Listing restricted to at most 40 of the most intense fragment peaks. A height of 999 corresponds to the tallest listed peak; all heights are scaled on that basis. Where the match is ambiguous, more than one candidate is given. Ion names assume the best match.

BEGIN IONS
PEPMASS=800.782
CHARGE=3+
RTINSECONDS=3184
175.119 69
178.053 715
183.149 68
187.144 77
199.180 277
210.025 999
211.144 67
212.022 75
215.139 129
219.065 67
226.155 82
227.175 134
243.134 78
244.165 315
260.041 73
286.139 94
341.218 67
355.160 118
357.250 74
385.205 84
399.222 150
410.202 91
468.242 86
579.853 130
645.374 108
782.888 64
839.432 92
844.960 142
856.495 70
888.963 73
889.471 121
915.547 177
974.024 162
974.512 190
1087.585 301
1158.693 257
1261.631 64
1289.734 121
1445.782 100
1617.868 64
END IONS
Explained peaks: 175.12 [y1+] | 199.18 [a2+] | 227.18 [b2+] | 341.22 [b4+] | 782.89 [y14++] | 839.43 [y15++] | 888.96 [y16++] | 889.47 [y16++ 13C] | 974.02 [y18++] | 1087.59 [y21++]
Proposed peptide: ILGGIGIVILSTSQGIMTDREAR
Certainty: 90%
Other possibilities: none
Calculated mass: 2399.3206 Da
Backbone bonds with an ion: 7 of 22
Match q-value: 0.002
From protein: Small ribosomal subunit protein uS8c (rps8, P56801)
Protein positions: 99-121
Organism: Arabidopsis thaliana
Measured neutral mass: 2399.324 Da
Stretches of unproven order: G6-I7, L10-A22

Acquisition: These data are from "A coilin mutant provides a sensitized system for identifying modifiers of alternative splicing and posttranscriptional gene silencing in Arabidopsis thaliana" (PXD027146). The biological material was derived from Arabidopsis thaliana. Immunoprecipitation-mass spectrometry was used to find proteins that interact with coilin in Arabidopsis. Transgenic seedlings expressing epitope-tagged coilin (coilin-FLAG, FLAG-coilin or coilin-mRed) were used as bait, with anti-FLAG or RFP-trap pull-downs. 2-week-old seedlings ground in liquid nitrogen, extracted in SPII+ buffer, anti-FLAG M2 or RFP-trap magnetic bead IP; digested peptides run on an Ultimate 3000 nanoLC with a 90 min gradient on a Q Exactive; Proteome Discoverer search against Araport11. Sample details: strain: Col-0; material: seedlings; time: 2 weeks old. Digestion: trypsin. Mass spectrometer: Q Exactive. Fragmentation method: HCD.